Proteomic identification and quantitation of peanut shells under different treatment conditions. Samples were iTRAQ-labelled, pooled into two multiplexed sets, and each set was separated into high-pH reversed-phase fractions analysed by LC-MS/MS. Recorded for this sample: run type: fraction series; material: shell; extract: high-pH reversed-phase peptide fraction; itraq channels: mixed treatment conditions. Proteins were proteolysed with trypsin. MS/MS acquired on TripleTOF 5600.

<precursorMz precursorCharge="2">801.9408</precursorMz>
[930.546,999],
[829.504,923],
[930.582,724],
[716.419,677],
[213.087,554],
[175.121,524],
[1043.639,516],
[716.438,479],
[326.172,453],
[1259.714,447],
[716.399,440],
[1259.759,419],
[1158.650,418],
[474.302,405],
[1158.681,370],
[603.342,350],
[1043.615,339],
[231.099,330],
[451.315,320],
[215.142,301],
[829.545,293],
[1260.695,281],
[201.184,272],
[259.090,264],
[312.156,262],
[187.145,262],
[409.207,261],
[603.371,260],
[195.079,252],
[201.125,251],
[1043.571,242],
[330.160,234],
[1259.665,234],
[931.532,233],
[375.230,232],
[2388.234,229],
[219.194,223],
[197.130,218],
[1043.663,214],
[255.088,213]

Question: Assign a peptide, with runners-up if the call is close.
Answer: {"ETLTDLTIIEVLSR": 0.99}

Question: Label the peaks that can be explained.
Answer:
175.121 y1
375.230 y3
474.302 y4
603.342 y5
716.438 y6
829.504 y7
930.546 y8
1043.639 y9
1158.681 y10
1259.714 y11
231.099 b2
213.087 b2-H2O
326.172 b3-H2O

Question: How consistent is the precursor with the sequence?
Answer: Compared with the calculated m/z (801.9511), the error amounts to -12.8 ppm.

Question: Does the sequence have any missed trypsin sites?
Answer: None present.

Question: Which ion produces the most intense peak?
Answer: It is y8 at m/z 930.546: the last 8 residues (TIIEVLSR), charge 1+.

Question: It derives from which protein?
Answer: Lipoxygenase (Ahy_B09g095845, A0A444XH89), residues 771 to 784; it is shared, with other genes numbering 2.